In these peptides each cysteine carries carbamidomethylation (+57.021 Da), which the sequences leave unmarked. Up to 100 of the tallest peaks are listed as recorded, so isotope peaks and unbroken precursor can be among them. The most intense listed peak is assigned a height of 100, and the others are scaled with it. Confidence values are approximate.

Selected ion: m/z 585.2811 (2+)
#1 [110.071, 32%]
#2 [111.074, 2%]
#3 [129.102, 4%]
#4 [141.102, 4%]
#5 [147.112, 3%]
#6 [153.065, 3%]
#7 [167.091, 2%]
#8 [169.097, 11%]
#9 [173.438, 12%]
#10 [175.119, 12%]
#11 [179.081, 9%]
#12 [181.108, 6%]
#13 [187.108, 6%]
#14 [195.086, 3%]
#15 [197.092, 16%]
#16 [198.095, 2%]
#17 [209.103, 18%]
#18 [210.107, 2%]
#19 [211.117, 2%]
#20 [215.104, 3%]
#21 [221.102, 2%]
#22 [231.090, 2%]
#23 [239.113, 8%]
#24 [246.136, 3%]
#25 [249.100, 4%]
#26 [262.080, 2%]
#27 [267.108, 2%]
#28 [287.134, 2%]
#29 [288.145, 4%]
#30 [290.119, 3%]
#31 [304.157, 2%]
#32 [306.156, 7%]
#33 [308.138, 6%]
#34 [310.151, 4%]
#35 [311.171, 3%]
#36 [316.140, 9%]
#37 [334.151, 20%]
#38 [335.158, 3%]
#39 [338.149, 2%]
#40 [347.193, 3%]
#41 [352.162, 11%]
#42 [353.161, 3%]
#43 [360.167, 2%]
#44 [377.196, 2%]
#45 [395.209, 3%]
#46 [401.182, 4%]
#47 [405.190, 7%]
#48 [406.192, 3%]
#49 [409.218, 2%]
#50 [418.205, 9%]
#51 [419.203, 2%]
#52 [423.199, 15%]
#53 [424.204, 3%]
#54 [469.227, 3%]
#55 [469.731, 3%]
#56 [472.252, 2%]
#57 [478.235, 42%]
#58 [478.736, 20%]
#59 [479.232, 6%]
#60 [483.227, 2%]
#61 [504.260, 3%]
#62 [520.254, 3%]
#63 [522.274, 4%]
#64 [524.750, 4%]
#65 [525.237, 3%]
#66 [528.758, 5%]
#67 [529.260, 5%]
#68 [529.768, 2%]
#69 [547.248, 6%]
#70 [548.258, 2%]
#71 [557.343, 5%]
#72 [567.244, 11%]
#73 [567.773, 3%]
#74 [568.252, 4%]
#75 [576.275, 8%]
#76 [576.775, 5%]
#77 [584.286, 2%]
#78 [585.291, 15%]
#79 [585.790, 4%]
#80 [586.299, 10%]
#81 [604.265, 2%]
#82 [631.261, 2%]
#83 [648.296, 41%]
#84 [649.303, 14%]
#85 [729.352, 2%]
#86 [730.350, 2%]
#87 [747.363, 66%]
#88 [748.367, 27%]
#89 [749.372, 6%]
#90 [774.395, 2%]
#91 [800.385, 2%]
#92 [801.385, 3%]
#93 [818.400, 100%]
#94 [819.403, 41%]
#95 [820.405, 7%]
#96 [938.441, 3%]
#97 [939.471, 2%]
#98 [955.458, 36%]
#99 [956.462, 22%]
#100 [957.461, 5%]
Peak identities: 818.40 [y7] | 747.36 [y6] | 478.24 [y8²⁺] | 648.30 [y5] | 819.40 [y7+i] | 955.46 [y8] | 110.07 [H immonium] | 748.37 [y6+i] | 956.46 [y8+i] | 334.15 [b3-H2O] | 478.74 [y8²⁺+i] | 209.10 [HA internal] | 197.09 [b2-H2O] | 423.20 [b4] | 649.30 [y5+i] | 175.12 [y1] | 352.16 [b3] | 316.14 [y5-NH3²⁺] | 418.21 [y3] | 576.28 [precursor-H2O²⁺] | 239.11 [TH internal] | 405.19 [b4-H2O] | 820.41 [y7+2i] | 547.25 [y4] | 187.11 [a2] | 749.37 [y6+2i] | 181.11 [HA-CO internal] | 576.78 [precursor-H2O²⁺+i] | 528.76 [y9²⁺] | 529.26 [y9²⁺+i] | 957.46 [y8+2i] | 401.18 [y3-NH3] | 310.15 [THA internal] | 469.23 [y8-H2O²⁺] | 938.44 [y8-NH3] | 335.16 [b3-H2O+i] | 424.20 [b4+i] | 504.26 [b5-H2O] | 406.19 [b4-H2O+i] | 215.10 [b2] | 469.73 [y8-H2O²⁺+i] | 800.39 [y7-H2O] | 111.07 [H immonium+i] | 409.22 [THAV internal] | 221.10 [TH-H2O internal] | 729.35 [y6-H2O] | 198.10 [b2-H2O+i] | 210.11 [HA internal+i] | 211.12 [TH-CO internal] | 287.13 [y2-NH3]
ID: [+42.0106]-ATHAVTENER
Conf.: 85%
Molecular formula: C47H76N16O19
Monoisotopic mass: 1168.5473 Da
Error: +0.3 ppm
Share of listed intensity explained: 77%
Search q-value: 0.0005
From protein: Galactokinase (galK, Q8RHD0)
Observed mass: 1168.548 Da
Order not shown by the fragments: N8-E9

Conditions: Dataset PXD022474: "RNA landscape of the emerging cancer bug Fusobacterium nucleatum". Origin (species): Fusobacterium nucleatum subsp. nucleatum ATCC 23726. Sample details: strain: ATCC 23726. Peptides were produced with trypsin as the protease. Fragment spectra were generated by HCD and measured on Orbitrap Fusion.